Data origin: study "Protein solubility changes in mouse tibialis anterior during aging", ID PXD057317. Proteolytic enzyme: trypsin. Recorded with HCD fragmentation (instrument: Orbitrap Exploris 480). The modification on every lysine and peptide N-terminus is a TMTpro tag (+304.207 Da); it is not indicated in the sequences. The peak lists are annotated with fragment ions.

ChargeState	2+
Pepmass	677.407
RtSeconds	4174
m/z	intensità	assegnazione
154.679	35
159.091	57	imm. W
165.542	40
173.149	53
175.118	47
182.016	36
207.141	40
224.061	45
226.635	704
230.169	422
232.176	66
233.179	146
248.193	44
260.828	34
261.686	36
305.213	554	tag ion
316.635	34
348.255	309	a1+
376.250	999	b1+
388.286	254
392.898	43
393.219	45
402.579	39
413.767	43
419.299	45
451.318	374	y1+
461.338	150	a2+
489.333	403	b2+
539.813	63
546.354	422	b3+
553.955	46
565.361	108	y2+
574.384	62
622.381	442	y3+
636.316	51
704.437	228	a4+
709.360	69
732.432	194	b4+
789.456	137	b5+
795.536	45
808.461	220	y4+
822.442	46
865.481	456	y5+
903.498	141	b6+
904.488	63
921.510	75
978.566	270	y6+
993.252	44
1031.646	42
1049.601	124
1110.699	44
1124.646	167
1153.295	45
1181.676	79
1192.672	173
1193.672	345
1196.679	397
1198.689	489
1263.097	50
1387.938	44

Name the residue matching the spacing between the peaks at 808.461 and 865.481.
gap=57.020; residue=glycine (G); residue mass=57.021

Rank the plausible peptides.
{"AIGWGNK": "99%"}

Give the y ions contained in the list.
y1, y2, y3, y4, y5 and y6.